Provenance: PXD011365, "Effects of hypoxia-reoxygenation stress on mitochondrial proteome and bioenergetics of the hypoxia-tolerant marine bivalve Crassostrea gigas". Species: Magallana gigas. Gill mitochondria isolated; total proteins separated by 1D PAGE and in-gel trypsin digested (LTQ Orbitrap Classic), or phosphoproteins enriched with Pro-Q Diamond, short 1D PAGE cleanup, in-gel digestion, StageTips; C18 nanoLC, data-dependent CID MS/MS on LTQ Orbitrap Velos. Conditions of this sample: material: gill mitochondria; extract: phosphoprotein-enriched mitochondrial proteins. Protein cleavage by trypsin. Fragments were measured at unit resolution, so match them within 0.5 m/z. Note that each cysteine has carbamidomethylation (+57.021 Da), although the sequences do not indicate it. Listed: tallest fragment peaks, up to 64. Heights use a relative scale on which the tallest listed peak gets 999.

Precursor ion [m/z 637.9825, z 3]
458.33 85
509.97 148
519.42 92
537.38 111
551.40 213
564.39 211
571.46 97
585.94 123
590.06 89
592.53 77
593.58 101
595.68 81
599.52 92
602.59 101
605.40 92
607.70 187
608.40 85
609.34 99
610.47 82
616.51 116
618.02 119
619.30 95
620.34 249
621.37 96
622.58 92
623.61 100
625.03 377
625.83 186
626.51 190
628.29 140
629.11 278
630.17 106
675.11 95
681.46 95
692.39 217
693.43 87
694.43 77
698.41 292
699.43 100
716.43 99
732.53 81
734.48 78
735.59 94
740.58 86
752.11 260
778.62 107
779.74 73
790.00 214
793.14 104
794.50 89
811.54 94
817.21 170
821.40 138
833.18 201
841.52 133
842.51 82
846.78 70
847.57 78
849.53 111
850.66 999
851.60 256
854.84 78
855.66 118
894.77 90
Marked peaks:
698.41	y5+
811.54	y6+
735.59	y11++
793.14	y12++
850.66	y13++
458.33	b8++
551.40	y4+ or b9++
699.43	y5+ isotope
Assignment: LVDDSDRNWLFNYVR
Posterior probability: 99%
Modified residues: none | Chemical formula: C86H126N24O26 | Calculated monoisotopic mass: 1910.9275 Da | Precursor mass error: -1.0 ppm | Intensity explained: 22% | Neutral mass: 1910.926 Da | Residues whose order the peaks leave open: L1-V2, S5-N8, F11-R15